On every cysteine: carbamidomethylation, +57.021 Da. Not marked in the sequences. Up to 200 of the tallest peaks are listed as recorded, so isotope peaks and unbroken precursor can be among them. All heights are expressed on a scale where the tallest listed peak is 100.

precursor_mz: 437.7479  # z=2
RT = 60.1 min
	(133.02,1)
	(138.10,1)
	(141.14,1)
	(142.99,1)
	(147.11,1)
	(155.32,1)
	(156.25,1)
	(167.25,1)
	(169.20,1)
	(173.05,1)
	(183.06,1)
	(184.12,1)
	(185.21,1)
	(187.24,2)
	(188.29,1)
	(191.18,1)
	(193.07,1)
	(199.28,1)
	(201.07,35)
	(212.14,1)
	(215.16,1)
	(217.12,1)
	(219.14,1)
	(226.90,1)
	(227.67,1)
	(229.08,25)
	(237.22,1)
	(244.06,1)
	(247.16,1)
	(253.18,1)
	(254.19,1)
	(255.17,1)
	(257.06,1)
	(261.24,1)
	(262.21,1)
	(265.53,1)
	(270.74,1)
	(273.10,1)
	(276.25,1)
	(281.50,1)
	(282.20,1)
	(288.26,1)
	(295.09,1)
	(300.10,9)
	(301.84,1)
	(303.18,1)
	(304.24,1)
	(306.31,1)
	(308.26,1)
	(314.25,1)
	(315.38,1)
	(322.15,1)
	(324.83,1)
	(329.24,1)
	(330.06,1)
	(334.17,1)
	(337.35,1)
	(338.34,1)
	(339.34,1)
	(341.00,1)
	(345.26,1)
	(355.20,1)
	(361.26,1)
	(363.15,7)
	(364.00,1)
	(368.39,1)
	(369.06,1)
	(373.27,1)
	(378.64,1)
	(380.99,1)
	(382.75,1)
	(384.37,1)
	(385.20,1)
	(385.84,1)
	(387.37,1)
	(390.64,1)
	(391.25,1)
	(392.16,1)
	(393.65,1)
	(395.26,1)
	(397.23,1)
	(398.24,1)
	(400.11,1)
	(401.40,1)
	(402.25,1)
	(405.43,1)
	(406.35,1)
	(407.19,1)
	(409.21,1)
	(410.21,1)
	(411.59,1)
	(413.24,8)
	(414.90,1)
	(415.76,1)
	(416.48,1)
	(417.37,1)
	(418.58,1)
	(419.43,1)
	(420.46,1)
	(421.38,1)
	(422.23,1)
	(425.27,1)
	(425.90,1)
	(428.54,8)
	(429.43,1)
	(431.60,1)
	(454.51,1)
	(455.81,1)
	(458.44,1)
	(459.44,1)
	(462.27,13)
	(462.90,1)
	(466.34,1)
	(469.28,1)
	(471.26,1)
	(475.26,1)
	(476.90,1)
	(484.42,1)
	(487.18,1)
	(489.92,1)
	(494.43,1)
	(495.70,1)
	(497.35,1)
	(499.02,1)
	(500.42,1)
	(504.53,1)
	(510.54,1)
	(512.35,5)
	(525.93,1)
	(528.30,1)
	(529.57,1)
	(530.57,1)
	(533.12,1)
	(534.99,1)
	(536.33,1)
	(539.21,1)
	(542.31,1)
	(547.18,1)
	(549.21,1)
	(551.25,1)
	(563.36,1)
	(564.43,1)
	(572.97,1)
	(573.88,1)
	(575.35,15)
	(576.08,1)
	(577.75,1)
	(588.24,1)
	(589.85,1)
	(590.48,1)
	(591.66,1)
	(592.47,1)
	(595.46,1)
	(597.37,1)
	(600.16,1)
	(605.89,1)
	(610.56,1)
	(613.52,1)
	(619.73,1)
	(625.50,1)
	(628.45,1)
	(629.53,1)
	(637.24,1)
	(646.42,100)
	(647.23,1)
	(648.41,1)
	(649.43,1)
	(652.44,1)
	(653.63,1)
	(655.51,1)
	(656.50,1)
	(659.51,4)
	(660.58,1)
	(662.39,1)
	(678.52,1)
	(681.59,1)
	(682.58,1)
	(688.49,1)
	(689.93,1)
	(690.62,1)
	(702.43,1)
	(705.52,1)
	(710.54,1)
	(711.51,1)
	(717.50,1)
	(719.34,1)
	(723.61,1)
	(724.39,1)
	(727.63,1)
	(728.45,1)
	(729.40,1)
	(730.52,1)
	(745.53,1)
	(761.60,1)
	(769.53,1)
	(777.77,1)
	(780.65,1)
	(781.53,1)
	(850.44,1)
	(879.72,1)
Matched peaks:
201.07: a2
229.08: b2
300.10: b3
363.15: y3
364.00: y3 13C
413.24: b4
428.54: parent-H2O^2
462.27: y4
512.35: b5
575.35: y5
646.42: y6
647.23: y6 13C
Possible sequences: {"DIALVTDK": "very strong, 99%"}
Modified residues: none
Elemental formula: C38H67N9O14
Backbone bonds with an ion: 4 of 7
Neutral mass: 873.481 Da

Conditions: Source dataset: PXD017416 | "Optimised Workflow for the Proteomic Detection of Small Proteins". Organism(s): Bacillus subtilis subsp. subtilis str. 168. Digest: trypsin. Fragmentation technique: CID. Fragments were measured at unit resolution, so match them within 0.5 m/z.